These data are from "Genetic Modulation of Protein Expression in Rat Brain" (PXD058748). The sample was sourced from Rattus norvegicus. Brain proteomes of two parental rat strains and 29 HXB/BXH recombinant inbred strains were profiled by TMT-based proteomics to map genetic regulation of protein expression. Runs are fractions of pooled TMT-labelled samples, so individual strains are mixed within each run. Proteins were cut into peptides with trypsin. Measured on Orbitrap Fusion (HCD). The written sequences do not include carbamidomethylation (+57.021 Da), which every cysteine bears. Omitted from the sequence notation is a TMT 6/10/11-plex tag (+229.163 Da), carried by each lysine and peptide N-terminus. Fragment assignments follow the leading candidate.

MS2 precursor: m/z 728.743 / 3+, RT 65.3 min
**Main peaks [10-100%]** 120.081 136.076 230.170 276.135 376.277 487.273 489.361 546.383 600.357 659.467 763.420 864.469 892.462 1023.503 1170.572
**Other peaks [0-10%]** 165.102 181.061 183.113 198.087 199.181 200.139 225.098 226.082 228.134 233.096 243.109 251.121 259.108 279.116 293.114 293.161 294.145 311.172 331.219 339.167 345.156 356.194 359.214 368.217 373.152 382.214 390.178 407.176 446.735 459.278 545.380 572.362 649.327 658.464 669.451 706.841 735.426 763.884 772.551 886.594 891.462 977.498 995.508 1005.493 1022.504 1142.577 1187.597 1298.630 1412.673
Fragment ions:
376.277  y1+ +K
489.361  y2+ +I
546.383  y3+ +G
659.467  y4+ +L
772.551  y5+ +I
886.594  y6+ +N
359.214  b1+ +E
487.273  b2+ +Q
600.357  b3+ +L
763.420  b4+ +Y
892.462  b5+ +E
1023.503  b6+ +M
1170.572  b7+ +F
1298.630  b8+ +Q
1412.673  b9+ +N
1005.493  b6-H2O+
331.219  a1+
459.278  a2+
572.362  a3+
735.426  a4+
864.469  a5+
995.508  a6+
1142.577  a7+
200.139  internal NI-CO
228.134  internal NI
243.109  internal QN
251.121  internal MF-CO
276.135  internal FQ
279.116  internal MF
293.114  internal YE
356.194  internal QNI
390.178  internal FQN
407.176  internal MFQ
120.081  immonium F
136.076  immonium Y
230.170  intact tag
Possible peptides:
- EQLYEMFQNILGIK (0.99)
Matched intensity: 91%
Bond coverage: 13 of 13
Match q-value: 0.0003
Protein match: Calcium-dependent secretion activator 1 (Cadps, Q62717)
Residues: 269-282
Organism: Rattus norvegicus
Observed mass: 2183.207 Da